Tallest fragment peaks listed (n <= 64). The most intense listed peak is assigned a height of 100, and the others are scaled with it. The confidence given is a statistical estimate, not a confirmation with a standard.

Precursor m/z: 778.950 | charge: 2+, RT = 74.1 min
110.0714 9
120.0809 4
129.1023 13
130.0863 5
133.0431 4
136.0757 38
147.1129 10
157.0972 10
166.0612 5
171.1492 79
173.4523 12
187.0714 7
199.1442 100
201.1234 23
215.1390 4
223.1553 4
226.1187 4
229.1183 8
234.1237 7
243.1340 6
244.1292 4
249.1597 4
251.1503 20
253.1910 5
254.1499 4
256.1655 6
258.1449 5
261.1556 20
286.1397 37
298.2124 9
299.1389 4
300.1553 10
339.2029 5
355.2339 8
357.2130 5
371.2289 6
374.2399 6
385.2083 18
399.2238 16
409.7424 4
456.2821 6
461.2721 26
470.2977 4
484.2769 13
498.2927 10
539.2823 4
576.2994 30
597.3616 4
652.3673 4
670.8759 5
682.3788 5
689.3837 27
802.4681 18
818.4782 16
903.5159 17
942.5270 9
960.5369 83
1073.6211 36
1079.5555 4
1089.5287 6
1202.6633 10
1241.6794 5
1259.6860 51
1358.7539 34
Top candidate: VVVGELGTLIDSINK
Confidence: very high, 99%
Mods: none | Elemental formula: C69H121N17O23 | Monoisotopic mass: 1555.8821 Da | Share of listed intensity explained: 80% | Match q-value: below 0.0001 | Source protein: TPR repeat containing periplasmic protein (SMUL_0694, A0AA86DXE3) | Organism: Sulfurospirillum multivorans | Order not shown by the fragments: none
Fragment ions:
y1-H2O 129.10
y1-NH3 130.09
y1 147.11
int. VG 157.10
a2 171.15
int. GE 187.07
b2 199.14
int. SI 201.12
int. TL 215.14
int. ID 229.12
int. EL 243.13
y2-NH3 244.13
int. VVG 256.17
y2 261.16
int. VGE 286.14
b3 298.21
int. GEL 300.16
b4 355.23
y3-NH3 357.21
y3 374.24
int. VVGE 385.21
int. VGEL 399.22
a5 456.28
y4 461.27
b5 484.28
y5 576.30
b6 597.36
y13-H2O++ 670.88
y6 689.38
y7 802.47
y8 903.52
y9-H2O 942.53
y9 960.54
y10 1073.62
y11 1202.66
y12-H2O 1241.68
y12 1259.69
y13 1358.75

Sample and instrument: Organisms in this study: Sulfurospirillum multivorans and Sulfurospirillum cavolei NBRC 109482. Recorded for this sample: material: cells; extract: crude extract, short SDS gel cleanup. Proteolytic enzyme: trypsin. The fragmentation method was HCD, and the measurements were made on Orbitrap Fusion.